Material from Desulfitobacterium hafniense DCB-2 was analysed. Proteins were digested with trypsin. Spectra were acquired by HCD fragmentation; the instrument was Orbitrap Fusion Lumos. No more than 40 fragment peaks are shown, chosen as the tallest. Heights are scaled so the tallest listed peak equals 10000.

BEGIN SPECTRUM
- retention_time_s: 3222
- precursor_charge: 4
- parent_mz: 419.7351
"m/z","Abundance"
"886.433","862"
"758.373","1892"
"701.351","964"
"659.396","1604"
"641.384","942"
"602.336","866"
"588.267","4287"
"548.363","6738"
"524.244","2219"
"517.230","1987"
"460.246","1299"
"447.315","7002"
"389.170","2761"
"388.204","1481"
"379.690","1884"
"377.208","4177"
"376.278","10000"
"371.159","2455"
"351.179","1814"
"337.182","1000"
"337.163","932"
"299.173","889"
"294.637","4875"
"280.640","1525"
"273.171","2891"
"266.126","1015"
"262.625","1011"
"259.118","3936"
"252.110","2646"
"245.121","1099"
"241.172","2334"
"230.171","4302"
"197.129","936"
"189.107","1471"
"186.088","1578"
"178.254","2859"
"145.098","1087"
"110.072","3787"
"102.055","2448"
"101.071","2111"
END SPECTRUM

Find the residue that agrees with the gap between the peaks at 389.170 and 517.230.
A residue mass of 128.059, that of glutamine (Q), matches the observed gap of 128.060.

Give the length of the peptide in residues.
The peptide is 13 residues long.

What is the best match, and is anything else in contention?
NHHQALGQLETAK(+229.16) - near certain, 99%

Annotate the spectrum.
Q immonium at 101.071 | E immonium at 102.055 | H immonium at 110.072 | internal GQ at 186.088 | tag ion at 230.171 | b2 at 252.110 | b4^2+ at 259.118 | internal HQ at 266.126 | b5^2+ at 294.637 | internal LGQ at 299.173 | internal HQA at 337.163 | b6^2+ at 351.179 | b3-18 at 371.159 | y1 at 376.278 | b7^2+ at 379.690 | b3 at 389.170 | y2 at 447.315 | b4 at 517.230 | y3 at 548.363 | b5 at 588.267 | y4-18 at 659.396 | b6 at 701.351 | b7 at 758.373 | b8 at 886.433

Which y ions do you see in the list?
y1, y2 and y3.

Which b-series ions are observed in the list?
b2, b3, b4, b5, b6, b7 and b8.

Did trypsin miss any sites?
Missed cleavages: none.